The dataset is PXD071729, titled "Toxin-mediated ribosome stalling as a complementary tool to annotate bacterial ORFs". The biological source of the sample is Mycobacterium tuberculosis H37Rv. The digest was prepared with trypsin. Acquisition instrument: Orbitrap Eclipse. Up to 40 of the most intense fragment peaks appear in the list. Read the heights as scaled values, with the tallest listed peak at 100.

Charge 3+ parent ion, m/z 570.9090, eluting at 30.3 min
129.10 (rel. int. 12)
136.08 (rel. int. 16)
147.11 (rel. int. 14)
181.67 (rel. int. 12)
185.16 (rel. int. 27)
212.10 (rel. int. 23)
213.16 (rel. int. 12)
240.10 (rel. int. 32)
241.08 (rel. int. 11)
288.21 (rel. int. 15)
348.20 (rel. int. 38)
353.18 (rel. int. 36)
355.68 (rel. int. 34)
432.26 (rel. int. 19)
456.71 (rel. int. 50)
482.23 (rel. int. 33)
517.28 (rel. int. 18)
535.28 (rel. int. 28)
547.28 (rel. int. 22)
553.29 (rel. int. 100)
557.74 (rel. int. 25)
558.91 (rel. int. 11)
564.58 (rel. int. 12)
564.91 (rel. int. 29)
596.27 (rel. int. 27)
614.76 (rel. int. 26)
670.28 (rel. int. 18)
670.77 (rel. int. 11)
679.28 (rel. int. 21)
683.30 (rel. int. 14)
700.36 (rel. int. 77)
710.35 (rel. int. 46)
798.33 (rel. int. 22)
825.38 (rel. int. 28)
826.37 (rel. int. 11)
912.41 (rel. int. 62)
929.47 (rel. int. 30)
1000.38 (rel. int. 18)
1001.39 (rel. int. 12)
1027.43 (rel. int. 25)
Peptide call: (pyro)-QEIENSDSDYDREK
P(correct): 99%
Modifications: cyclisation to pyroglutamate on the N-terminus
Precursor mass error: +2.1 ppm
Bonds covered: 11 of 13
Protein: Chaperonin GroEL 2 (groEL2, P9WPE7)
Observed mass: 1709.705 Da
Order taken from the database: Q1-E2, R12-E13
Annotation: 129.10 = y(1)-H2O, 136.08 = immonium Y, 147.11 = y(1), 241.08 = b(2), 355.68 = y(5)++, 432.26 = y(3), 456.71 = y(7)++, 547.28 = y(4), 557.74 = y(9)++, 564.91 = p-H2O+++, 614.76 = y(10)++, 670.28 = y(11)-H2O++, 670.77 = y(11)-NH3++, 679.28 = y(11)++, 710.35 = y(5), 825.38 = y(6), 912.41 = y(7), 1027.43 = y(8)